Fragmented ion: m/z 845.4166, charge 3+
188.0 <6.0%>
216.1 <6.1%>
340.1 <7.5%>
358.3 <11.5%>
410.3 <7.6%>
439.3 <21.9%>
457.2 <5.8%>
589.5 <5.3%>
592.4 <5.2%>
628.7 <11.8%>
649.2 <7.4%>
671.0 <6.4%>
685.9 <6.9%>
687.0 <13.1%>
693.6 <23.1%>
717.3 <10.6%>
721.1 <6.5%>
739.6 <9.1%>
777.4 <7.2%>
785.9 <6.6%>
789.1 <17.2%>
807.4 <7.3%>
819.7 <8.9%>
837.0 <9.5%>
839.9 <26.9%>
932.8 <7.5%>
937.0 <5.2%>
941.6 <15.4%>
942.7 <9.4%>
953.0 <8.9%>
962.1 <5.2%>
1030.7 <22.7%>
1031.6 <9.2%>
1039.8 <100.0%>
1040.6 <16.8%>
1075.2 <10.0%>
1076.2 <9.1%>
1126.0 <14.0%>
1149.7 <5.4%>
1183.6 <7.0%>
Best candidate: AVNTAPVPGQTPHDESDRRTETR, fairly high, 90%
Molecular formula: C103H168N36O39
Theoretical neutral mass: 2533.2269 Da
Matched intensity: 54%
Peak identities: y9 (1149.7) | y16(2+) (941.6) | y18(2+) (1039.8) | y19(2+) (1075.2) | y19(3+) (717.3) | y20(2+) (1126.0) | y21(3+) (789.1) | b5 (457.2) | b9 (807.4) | b18(2+) (937.0) | y18-H2O(2+) (1030.7) | b5-H2O (439.3) | a4 (358.3) | b14(2+) or y18(3+) (693.6)

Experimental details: The sample comes from Mus musculus. Conditions of this sample: strain: Swiss; material: brain synaptic membrane fraction; time: postnatal day 15; extract: immunoprecipitation, on-bead tryptic digest. The enzyme used for digestion was trypsin. Precursors were fragmented using HCD; instrument: Orbitrap Fusion Lumos. MS2 resolution: low (0.5 m/z tolerance).